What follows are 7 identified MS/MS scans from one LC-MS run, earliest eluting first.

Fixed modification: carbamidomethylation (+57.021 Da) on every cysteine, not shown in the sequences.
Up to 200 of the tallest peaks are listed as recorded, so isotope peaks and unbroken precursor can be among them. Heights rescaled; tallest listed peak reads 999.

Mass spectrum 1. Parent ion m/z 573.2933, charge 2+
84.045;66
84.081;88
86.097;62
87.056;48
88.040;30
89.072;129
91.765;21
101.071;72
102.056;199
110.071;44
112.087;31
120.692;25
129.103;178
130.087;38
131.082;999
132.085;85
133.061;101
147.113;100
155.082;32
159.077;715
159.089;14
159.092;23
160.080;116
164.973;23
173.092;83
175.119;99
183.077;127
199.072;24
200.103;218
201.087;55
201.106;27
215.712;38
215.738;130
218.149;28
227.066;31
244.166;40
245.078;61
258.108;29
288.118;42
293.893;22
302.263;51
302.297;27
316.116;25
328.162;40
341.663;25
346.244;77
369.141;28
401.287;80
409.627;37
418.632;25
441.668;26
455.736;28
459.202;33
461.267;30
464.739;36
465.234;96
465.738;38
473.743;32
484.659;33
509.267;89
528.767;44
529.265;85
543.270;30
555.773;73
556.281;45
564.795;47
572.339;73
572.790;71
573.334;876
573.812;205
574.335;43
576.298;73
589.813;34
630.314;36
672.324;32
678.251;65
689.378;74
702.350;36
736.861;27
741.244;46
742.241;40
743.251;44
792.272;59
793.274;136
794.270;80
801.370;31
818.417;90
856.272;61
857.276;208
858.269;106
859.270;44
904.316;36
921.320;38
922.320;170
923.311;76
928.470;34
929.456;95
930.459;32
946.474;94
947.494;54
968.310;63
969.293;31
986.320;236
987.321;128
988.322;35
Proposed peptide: AQQEIDDKAK, 99%
Molecular formula: C47H80N14O19 | Monoisotopic mass: 1144.5724 Da | Mass error: -0.3 ppm | Intensity explained: 24% | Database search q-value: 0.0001 | Organism: Ectocarpus siliculosus
Interpreted peaks:
- 147.113: y1+
- 218.149: y2+
- 346.244: y3+
- 461.267: y4+
- 576.298: y5+
- 689.378: y6+
- 818.417: y7+
- 946.474: y8+
- 473.743: y8++
- 200.103: b2+
- 328.162: b3+
- 129.103: y1-H2O+
- 130.087: y1-NH3+
- 928.470: y8-H2O+
- 929.456: y8-NH3+
- 464.739: y8-H2O++
- 465.234: y8-NH3++
- 528.767: y9-H2O++
- 529.265: y9-NH3++
- 183.077: b2-NH3+
- 84.045: imm E-H2O
- 84.081: imm K-NH3
- 86.097: imm L/I
- 88.040: imm D
- 101.071: imm Q
- 102.056: imm E
- 201.106: b2+ 13C
- 465.738: y8-NH3++ 13C
- 930.459: y8-NH3+ 13C

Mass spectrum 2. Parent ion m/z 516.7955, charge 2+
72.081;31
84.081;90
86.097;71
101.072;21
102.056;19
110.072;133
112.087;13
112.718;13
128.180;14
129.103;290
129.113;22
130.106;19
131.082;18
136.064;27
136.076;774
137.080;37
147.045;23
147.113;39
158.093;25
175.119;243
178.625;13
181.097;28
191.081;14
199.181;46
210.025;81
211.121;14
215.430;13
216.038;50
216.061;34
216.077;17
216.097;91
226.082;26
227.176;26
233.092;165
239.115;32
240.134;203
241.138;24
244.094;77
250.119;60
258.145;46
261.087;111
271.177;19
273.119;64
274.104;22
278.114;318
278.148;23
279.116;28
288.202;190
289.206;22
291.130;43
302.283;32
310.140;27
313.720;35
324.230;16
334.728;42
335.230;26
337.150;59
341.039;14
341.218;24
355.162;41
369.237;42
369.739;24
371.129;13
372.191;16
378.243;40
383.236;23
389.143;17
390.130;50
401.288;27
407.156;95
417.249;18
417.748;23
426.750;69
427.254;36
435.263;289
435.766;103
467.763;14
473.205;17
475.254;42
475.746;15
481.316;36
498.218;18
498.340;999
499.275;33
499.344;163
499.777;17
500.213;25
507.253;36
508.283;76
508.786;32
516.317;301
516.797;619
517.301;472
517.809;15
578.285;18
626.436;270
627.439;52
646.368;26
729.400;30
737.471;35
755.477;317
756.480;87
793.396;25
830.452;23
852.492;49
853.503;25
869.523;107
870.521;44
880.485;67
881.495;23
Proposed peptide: YNEKPLLR, 99%
Molecular formula: C47H77N13O13 | Monoisotopic mass: 1031.5764 Da | Mass error: +0.1 ppm | Intensity explained: 75% | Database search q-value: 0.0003 | Organism: Ectocarpus siliculosus
Interpreted peaks:
- 175.119: y1+
- 288.202: y2+
- 401.288: y3+
- 498.340: y4+
- 626.436: y5+
- 313.720: y5++
- 755.477: y6+
- 378.243: y6++
- 869.523: y7+
- 435.263: y7++
- 278.114: b2+
- 407.156: b3+
- 158.093: y1-NH3+
- 271.177: y2-NH3+
- 481.316: y4-NH3+
- 737.471: y6-H2O+
- 369.237: y6-H2O++
- 852.492: y7-NH3+
- 426.750: y7-NH3++
- 261.087: b2-NH3+
- 389.143: b3-H2O+
- 390.130: b3-NH3+
- 250.119: a2+
- 508.283: parent-NH3++
- 516.797: parent++
- 199.181: internal LL-CO
- 216.097: internal NE-CO
- 226.082: internal NE-H2O
- 227.176: internal LL
- 240.134: internal EK-H2O
- 244.094: internal NE
- 258.145: internal EK
- 324.230: internal PLL
- 372.191: internal NEK
- 84.081: imm K-NH3
- 86.097: imm L/I
- 102.056: imm E
- 112.087: imm R-NH3
- 129.113: imm R
- 136.076: imm Y
- 137.080: imm Y 13C
- 241.138: internal EK-H2O 13C
- 279.116: b2+ 13C
- 289.206: y2+ 13C
- 369.739: y6-H2O++ 13C
- 427.254: y7-NH3++ 13C
- 435.766: y7++ 13C
- 499.344: y4+ 13C
- 508.786: parent-NH3++ 13C
- 517.301: parent++ 13C
- 627.439: y5+ 13C
- 756.480: y6+ 13C
- 853.503: y7-NH3+ 13C
- 870.521: y7+ 13C

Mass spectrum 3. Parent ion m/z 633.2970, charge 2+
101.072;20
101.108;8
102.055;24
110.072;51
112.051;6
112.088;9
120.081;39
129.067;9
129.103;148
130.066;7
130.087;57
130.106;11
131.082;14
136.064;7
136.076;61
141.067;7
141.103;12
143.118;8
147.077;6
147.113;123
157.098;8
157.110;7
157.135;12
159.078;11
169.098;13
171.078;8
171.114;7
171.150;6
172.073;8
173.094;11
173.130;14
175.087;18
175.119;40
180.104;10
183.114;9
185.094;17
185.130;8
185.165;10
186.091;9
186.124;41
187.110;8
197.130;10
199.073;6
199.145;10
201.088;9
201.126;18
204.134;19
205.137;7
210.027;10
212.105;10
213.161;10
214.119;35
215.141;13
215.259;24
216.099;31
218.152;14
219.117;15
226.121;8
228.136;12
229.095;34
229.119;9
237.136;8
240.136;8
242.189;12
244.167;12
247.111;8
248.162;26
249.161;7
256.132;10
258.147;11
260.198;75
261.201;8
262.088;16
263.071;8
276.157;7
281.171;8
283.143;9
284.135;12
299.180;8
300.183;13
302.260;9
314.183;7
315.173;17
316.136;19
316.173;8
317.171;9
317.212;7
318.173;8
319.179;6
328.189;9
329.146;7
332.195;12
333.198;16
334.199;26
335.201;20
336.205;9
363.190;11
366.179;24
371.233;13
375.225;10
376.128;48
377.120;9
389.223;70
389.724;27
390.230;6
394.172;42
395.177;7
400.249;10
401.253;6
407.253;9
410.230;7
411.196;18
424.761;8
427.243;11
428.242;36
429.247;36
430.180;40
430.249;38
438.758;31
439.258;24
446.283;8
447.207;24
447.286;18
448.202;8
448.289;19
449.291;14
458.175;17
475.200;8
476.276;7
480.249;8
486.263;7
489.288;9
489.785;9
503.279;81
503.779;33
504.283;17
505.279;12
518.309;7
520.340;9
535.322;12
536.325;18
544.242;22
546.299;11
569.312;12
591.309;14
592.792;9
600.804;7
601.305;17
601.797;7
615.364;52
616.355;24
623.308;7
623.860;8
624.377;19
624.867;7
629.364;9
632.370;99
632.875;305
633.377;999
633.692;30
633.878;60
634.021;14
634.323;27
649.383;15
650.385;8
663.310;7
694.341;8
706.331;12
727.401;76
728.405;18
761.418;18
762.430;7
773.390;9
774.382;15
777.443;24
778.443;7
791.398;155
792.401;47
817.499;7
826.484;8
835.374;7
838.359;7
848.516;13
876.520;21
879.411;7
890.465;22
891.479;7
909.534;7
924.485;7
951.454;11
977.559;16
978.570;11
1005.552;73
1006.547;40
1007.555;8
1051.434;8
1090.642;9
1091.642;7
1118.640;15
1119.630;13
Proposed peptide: GGNM[Oxidation]VPAM[Oxidation]IDTK, 99%
Molecular formula: C51H88N14O19S2 | Monoisotopic mass: 1264.5792 Da | Mass error: +0.2 ppm | Intensity explained: 17% | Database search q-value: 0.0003 | Organism: Ectocarpus siliculosus
Interpreted peaks:
- 147.113: y1+
- 248.162: y2+
- 363.190: y3+
- 476.276: y4+
- 623.308: y5+
- 694.341: y6+
- 791.398: y7+
- 890.465: y8+
- 229.095: b3+
- 376.128: b4+
- 475.200: b5+
- 129.103: y1-H2O+
- 130.087: y1-NH3+
- 727.401: y7-CH4SO+
- 773.390: y7-H2O+
- 774.382: y7-NH3+
- 458.175: b5-NH3+
- 101.108: imm K
- 130.106: y1-H2O+ 13C
- 728.405: y7-CH4SO+ 13C
- 792.401: y7+ 13C
Probable second peptide in the scan: RIHLEQVELK (2+), giving y2+ 260.198, b3+ 407.253, b4+ 520.340, b5+ 649.383, b6+ 777.443, b8+ 1005.552, b9+ 1118.640

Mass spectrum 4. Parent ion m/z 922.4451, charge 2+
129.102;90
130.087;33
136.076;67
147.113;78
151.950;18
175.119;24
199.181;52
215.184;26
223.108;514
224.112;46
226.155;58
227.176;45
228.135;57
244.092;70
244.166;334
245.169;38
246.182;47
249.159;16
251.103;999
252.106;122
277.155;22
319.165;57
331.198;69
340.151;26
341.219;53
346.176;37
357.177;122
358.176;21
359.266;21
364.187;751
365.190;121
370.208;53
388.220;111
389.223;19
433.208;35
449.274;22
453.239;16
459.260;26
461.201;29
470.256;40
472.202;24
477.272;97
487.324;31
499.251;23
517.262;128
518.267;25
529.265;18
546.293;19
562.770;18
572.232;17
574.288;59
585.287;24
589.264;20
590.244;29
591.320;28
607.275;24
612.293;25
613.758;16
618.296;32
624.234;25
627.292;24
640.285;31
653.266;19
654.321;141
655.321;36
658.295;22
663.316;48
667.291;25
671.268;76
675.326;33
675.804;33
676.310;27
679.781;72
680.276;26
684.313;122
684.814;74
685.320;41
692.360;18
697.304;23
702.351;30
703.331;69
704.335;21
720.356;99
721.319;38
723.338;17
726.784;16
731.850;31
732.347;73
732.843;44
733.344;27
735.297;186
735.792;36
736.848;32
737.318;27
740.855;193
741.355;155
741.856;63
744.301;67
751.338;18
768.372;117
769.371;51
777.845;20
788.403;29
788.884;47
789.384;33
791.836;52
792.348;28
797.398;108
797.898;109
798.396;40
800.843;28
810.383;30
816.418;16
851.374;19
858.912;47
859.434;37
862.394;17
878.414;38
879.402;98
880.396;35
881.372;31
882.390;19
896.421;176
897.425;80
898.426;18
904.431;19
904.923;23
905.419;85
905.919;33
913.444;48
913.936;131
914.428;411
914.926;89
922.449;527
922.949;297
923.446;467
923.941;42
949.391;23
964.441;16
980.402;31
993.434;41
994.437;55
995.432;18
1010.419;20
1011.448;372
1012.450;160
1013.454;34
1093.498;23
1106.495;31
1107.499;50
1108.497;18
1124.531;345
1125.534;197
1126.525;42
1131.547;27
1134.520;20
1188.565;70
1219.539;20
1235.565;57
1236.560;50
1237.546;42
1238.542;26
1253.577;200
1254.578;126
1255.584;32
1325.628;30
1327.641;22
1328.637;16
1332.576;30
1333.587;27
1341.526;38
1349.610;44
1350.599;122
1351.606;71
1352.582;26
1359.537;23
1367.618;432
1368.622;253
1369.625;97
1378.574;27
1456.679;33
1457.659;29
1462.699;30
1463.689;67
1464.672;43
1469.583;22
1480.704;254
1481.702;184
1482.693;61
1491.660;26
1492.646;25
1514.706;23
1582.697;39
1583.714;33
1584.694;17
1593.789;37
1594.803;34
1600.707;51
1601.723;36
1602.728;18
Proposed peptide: SYILNELDQNHEGSPK, 99%
Molecular formula: C79H122N22O29 | Monoisotopic mass: 1842.8748 Da | Mass error: +0.5 ppm | Intensity explained: 76% | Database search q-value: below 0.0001 | Organism: Ectocarpus siliculosus
Interpreted peaks:
- 147.113: y1+
- 244.166: y2+
- 331.198: y3+
- 388.220: y4+
- 517.262: y5+
- 654.321: y6+
- 896.421: y8+
- 1011.448: y9+
- 1124.531: y10+
- 562.770: y10++
- 1253.577: y11+
- 627.292: y11++
- 1367.618: y12+
- 684.313: y12++
- 1480.704: y13+
- 740.855: y13++
- 1593.789: y14+
- 797.398: y14++
- 251.103: b2+
- 364.187: b3+
- 477.272: b4+
- 720.356: b6+
- 1456.679: b12+
- 129.102: y1-H2O+
- 130.087: y1-NH3+
- 226.155: y2-H2O+
- 370.208: y4-H2O+
- 499.251: y5-H2O+
- 751.338: y7-NH3+
- 878.414: y8-H2O+
- 879.402: y8-NH3+
- 993.434: y9-H2O+
- 1107.499: y10-NH3+
- 1235.565: y11-H2O+
- 1349.610: y12-H2O+
- 1350.599: y12-NH3+
- 675.804: y12-NH3++
- 1462.699: y13-H2O+
- 1463.689: y13-NH3+
- 731.850: y13-H2O++
- 732.347: y13-NH3++
- 788.884: y14-NH3++
- 346.176: b3-H2O+
- 459.260: b4-H2O+
- 574.288: b5-NH3+
- 702.351: b6-H2O+
- 703.331: b6-NH3+
- 816.418: b7-NH3+
- 792.348: b14-NH3++
- 223.108: a2+
- 449.274: a4+
- 692.360: a6+
- 913.444: parent-H2O++
- 913.936: parent-NH3++
- 922.449: parent++
- 199.181: internal IL-CO
- 227.176: internal IL
- 228.135: internal LN
- 244.092: internal NE
- 249.159: internal YI-CO
- 277.155: internal YI
- 341.219: internal ILN
- 357.177: internal LNE
- 472.202: internal NELD
- 136.076: imm Y
- 224.112: a2+ 13C
- 245.169: y2+ 13C
- 252.106: b2+ 13C
- 358.176: internal LNE 13C
- 365.190: b3+ 13C
- 389.223: y4+ 13C
- 518.267: y5+ 13C
- 655.321: y6+ 13C
- 676.310: y12-NH3++ 13C
- 684.814: y12++ 13C
- 685.320: y12++ 13C2
- 704.335: b6-NH3+ 13C
- 732.843: y13-NH3++ 13C
- 733.344: y13-NH3++ 13C2
- 741.355: y13++ 13C
- 741.856: y13++ 13C2
- 789.384: y14-NH3++ 13C
- 797.898: y14++ 13C
- 798.396: y14++ 13C2
- 897.425: y8+ 13C
- 898.426: y8+ 13C2
- 922.949: parent++ 13C
- 923.446: parent++ 13C2
- 923.941: parent++ 13C3
- 1012.450: y9+ 13C
- 1013.454: y9+ 13C2
- 1108.497: y10-NH3+ 13C
- 1125.534: y10+ 13C
- 1236.560: y11-H2O+ 13C
- 1254.578: y11+ 13C
- 1255.584: y11+ 13C2
- 1351.606: y12-NH3+ 13C
- 1368.622: y12+ 13C
- 1369.625: y12+ 13C2
- 1481.702: y13+ 13C
- 1482.693: y13+ 13C2
- 1594.803: y14+ 13C

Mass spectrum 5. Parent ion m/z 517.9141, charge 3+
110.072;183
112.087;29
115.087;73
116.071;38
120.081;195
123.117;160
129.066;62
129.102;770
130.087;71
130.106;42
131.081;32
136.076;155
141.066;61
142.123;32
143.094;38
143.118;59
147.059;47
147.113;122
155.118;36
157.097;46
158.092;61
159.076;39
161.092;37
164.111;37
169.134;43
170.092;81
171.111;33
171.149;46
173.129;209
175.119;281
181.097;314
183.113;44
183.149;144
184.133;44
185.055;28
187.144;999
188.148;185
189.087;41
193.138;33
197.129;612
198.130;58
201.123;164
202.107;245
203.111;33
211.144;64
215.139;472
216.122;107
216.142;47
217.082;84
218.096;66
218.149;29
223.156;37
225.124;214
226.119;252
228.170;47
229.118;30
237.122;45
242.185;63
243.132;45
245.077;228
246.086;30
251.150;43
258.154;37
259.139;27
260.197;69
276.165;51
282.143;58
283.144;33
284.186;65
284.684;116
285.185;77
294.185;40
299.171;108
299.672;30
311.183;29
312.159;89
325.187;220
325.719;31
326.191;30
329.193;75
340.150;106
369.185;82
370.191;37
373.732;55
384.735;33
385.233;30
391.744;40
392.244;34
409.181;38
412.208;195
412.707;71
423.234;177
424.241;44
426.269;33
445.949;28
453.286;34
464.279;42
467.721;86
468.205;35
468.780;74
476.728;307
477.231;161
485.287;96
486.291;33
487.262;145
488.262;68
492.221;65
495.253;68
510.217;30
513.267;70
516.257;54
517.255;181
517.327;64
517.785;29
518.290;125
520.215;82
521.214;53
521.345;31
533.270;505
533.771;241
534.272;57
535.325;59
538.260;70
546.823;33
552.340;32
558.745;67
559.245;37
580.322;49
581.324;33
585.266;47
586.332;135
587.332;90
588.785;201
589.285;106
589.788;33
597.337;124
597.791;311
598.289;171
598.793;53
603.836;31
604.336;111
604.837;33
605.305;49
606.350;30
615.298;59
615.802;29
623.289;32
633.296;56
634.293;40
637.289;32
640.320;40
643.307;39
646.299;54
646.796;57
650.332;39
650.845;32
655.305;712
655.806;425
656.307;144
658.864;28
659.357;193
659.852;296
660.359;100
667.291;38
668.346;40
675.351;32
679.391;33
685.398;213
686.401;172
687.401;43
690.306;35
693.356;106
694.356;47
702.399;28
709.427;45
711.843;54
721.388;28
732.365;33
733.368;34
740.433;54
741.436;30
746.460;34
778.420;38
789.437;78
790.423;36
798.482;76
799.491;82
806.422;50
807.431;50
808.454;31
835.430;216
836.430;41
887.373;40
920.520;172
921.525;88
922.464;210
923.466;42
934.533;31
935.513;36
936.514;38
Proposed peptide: ELDELEREDFTR, 99%
Molecular formula: C65H102N18O26 | Monoisotopic mass: 1550.7213 Da | Mass error: -0.5 ppm | Intensity explained: 30% | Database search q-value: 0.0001 | Organism: Ectocarpus siliculosus
Interpreted peaks:
- 175.119: y1+
- 276.165: y2+
- 423.234: y3+
- 538.260: y4+
- 412.208: y6++
- 476.728: y7++
- 533.270: y8++
- 597.791: y9++
- 655.305: y10++
- 711.843: y11++
- 243.132: b2+
- 158.092: y1-NH3+
- 258.154: y2-H2O+
- 259.139: y2-NH3+
- 467.721: y7-H2O++
- 588.785: y9-H2O++
- 646.299: y10-H2O++
- 646.796: y10-NH3++
- 225.124: b2-H2O+
- 340.150: b3-H2O+
- 215.139: a2+
- 112.087: imm R-NH3
- 120.081: imm F
- 216.142: a2+ 13C
- 412.707: y6++ 13C
- 424.241: y3+ 13C
- 477.231: y7++ 13C
- 533.771: y8++ 13C
- 534.272: y8++ 13C2
- 589.285: y9-H2O++ 13C
- 589.788: y9-H2O++ 13C2
- 598.289: y9++ 13C
- 598.793: y9++ 13C2
- 655.806: y10++ 13C
- 656.307: y10++ 13C2

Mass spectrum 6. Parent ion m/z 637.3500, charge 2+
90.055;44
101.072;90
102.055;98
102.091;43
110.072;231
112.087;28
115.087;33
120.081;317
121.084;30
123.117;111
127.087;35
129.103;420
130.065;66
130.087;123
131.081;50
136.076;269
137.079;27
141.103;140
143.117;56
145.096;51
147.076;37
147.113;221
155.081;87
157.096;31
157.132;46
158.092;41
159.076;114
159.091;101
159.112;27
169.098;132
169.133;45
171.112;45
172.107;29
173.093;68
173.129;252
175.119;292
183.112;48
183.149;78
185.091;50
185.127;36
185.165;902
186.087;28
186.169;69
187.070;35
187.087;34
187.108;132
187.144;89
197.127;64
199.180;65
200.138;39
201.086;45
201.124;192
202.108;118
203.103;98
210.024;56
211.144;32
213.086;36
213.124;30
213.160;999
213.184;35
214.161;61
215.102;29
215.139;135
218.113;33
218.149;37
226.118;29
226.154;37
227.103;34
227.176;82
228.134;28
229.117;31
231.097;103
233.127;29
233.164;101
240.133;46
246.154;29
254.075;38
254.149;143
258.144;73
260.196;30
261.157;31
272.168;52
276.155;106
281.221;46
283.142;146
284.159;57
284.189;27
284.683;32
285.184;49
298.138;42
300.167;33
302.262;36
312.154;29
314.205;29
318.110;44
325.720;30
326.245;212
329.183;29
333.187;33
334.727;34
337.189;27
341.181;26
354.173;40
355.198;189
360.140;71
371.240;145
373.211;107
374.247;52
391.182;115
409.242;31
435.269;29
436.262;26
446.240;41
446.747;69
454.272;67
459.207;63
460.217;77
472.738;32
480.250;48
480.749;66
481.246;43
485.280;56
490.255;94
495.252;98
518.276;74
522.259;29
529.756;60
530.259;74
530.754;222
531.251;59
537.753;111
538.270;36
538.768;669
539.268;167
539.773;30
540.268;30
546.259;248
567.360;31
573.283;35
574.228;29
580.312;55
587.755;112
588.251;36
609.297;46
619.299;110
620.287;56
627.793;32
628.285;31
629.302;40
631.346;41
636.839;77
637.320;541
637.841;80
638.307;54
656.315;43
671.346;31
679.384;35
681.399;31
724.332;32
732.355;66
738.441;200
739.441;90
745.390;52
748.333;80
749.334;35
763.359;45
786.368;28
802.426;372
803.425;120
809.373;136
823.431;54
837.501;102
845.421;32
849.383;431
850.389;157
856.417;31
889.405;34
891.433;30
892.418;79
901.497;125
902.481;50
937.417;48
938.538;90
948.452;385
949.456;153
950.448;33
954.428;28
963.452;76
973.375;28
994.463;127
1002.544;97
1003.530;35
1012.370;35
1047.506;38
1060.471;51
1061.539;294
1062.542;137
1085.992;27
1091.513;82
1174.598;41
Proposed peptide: ASLTVGNIM[Oxidation]PVR, 90%
Molecular formula: C54H96N16O17S | Monoisotopic mass: 1272.6860 Da | Mass error: -0.4 ppm | Intensity explained: 12% | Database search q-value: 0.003 | Organism: Ectocarpus siliculosus
Interpreted peaks:
- 175.119: y1+
- 371.240: y3+
- 518.276: y4+
- 802.426: y7+
- 901.497: y8+
- 1002.544: y9+
- 159.076: b2+
- 373.211: b4+
- 158.092: y1-NH3+
- 567.360: y5-CH4SO+
- 837.501: y8-CH4SO+
- 938.538: y9-CH4SO+
- 254.149: b3-H2O+
- 355.198: b4-H2O+
- 454.272: b5-H2O+
- 131.081: a2+
- 112.087: imm R-NH3
- 803.425: y7+ 13C

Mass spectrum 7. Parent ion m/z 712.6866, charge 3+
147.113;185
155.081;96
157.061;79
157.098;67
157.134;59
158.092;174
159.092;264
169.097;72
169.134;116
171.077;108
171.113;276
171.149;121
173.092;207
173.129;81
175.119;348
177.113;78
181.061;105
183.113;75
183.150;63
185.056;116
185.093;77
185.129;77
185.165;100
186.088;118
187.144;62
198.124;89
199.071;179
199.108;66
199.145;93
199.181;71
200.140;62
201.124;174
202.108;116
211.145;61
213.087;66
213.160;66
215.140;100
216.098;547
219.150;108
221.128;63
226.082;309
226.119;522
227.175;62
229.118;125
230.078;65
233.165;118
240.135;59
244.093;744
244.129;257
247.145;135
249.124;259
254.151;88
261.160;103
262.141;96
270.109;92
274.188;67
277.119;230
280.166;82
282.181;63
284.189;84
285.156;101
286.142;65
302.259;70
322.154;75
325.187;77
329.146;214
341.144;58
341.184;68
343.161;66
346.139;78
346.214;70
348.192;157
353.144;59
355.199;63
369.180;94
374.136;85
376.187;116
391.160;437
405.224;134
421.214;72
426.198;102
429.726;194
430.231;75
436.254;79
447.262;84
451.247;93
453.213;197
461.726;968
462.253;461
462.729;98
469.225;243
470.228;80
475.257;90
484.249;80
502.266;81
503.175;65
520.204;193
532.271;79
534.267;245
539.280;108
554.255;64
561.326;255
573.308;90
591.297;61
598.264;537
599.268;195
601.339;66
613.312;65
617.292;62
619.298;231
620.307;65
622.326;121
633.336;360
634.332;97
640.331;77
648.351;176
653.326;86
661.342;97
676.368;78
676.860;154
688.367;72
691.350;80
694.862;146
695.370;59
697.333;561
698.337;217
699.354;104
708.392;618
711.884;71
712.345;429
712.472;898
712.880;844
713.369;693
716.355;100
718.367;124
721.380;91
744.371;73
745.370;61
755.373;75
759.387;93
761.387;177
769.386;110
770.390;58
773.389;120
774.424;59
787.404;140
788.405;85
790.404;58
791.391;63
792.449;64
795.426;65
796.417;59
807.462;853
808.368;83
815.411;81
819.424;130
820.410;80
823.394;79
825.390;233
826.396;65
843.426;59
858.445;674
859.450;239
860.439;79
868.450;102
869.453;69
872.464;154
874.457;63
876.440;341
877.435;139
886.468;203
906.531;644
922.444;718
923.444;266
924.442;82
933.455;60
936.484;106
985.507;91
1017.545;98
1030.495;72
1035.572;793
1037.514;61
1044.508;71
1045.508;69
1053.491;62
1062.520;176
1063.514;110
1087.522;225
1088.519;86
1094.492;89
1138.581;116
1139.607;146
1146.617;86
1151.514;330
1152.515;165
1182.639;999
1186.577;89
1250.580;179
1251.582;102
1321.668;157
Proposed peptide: GIDGPVTFVVGGDPQVEFM[Oxidation]R, 99%
Molecular formula: C95H146N24O30S | Monoisotopic mass: 2135.0357 Da | Mass error: +1.0 ppm | Intensity explained: 33% | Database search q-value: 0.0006 | Organism: Ectocarpus siliculosus
Interpreted peaks:
- 175.119: y1+
- 322.154: y2+
- 469.225: y3+
- 598.264: y4+
- 697.333: y5+
- 825.390: y6+
- 922.444: y7+
- 461.726: y7++
- 1094.492: y9+
- 1151.514: y10+
- 1250.580: y11+
- 171.113: b2+
- 286.142: b3+
- 343.161: b4+
- 539.280: b6+
- 640.331: b7+
- 787.404: b8+
- 886.468: b9+
- 158.092: y1-NH3+
- 405.224: y3-CH4SO+
- 534.267: y4-CH4SO+
- 633.336: y5-CH4SO+
- 808.368: y6-NH3+
- 858.445: y7-CH4SO+
- 429.726: y7-CH4SO++
- 453.213: y7-NH3++
- 1030.495: y9-CH4SO+
- 1087.522: y10-CH4SO+
- 1186.577: y11-CH4SO+
- 622.326: b7-H2O+
- 769.386: b8-H2O+
- 868.450: b9-H2O+
- 691.350: parent-CH4SO+++
- 230.078: internal GGD
- 254.151: internal GPV
- 270.109: internal DGP
- 325.187: internal PQV
- 329.146: internal VGGD
- 341.144: internal DPQ
- 346.214: internal FVV
- 348.192: internal VTF
- 355.199: internal GPVT
- 369.180: internal DGPV
- 376.187: internal VEF
- 447.262: internal VTFV
- 430.231: y7-CH4SO++ 13C
- 470.228: y3+ 13C
- 599.268: y4+ 13C
- 698.337: y5+ 13C
- 770.390: b8-H2O+ 13C
- 788.405: b8+ 13C
- 826.396: y6+ 13C
- 859.450: y7-CH4SO+ 13C
- 869.453: b9-H2O+ 13C
- 923.444: y7+ 13C
- 924.442: y7+ 13C2
- 1088.519: y10-CH4SO+ 13C
- 1152.515: y10+ 13C
- 1251.582: y11+ 13C
Probable second peptide in the scan: NEFEVVFVSLDK (2+), giving y1+ 147.113, b2+ 244.093, y2+ 262.141, b3+ 391.160, y4+ 462.253, b4+ 520.204, y5+ 561.326, y6+ 708.392, y7+ 807.462, y8+ 906.531, y9+ 1035.572, y10+ 1182.639

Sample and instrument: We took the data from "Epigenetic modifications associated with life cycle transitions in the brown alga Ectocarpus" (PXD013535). The analysed material came from Ectocarpus siliculosus. The sample: strain: Ec32; material: histones from isolated nuclei; extract: acid-extracted histones, SDS-PAGE gel band, protease digest. Proteolysis was carried out with trypsin. MS instrument: Q Exactive HF-X | fragmentation: HCD.